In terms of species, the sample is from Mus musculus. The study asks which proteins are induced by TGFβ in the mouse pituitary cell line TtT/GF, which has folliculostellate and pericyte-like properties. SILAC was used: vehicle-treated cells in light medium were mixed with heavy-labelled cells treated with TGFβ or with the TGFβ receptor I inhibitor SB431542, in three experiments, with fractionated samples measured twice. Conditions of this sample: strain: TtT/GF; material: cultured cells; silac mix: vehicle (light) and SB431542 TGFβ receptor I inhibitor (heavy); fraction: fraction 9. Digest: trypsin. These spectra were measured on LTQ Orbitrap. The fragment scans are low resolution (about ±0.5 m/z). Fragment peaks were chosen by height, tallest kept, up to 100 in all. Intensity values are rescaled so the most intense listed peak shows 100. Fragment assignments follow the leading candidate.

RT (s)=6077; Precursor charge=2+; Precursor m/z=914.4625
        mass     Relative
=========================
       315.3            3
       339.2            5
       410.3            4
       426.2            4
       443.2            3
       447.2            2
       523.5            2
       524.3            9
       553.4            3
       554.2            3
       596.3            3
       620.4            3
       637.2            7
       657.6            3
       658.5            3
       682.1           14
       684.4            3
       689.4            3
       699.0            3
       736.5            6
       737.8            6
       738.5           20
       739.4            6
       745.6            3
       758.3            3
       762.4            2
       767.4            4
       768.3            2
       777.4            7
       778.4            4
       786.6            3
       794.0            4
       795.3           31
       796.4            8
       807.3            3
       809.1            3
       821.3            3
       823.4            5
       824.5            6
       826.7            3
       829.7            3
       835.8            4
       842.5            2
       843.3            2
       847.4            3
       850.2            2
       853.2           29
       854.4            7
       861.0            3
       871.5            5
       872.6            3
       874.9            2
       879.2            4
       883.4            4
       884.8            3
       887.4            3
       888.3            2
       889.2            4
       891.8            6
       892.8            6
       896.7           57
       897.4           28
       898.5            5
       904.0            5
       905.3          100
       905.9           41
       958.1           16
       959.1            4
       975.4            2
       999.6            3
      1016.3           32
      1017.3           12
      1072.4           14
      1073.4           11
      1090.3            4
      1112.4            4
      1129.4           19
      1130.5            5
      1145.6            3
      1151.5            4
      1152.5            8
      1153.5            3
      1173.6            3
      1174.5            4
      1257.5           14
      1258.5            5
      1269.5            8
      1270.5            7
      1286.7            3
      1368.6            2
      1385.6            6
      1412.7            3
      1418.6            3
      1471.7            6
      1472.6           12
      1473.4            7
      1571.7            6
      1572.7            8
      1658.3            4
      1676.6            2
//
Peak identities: y2 = 339.2, y3 = 410.3, y4 = 524.3, y5 = 637.2, y6 = 738.5, y7 = 853.2, y8 = 1016.3, y9 = 1129.4, y10 = 1257.5, y11 = 1385.6, y12 = 1571.7, b3 = 443.2, b5 = 699.0, b7 = 975.4, b8 = 1090.3, b11 = 1418.6, y9-NH3 = 1112.4, y11-NH3 = 1368.6, b5-NH3 = 682.1, b6-NH3 = 795.3, b7-NH3 = 958.1, b8-H2O = 1072.4, b9-NH3 = 1174.5, b12-NH3 = 1472.6, p-H2O^2+ = 905.3, y6 M+1 = 739.4, b6-NH3 M+1 = 796.4, y7 M+1 = 854.4, b7-NH3 M+1 = 959.1, y8 M+1 = 1017.3, y9 M+1 = 1130.5, y10 M+1 = 1258.5, b12-NH3 M+1 = 1473.4
Best hit: QQWQQLYDTLNAWK(+6) (secure, 99%)
Mods: a heavy SILAC label on K14
Formula: C78[13C]6H120N22O24
Precursor mass error: +3.1 ppm
Backbone bonds with an ion: 11 of 13
Species: Mus musculus
Precursor neutral mass: 1826.910 Da
Order not fixed by the main ion series: W13-K14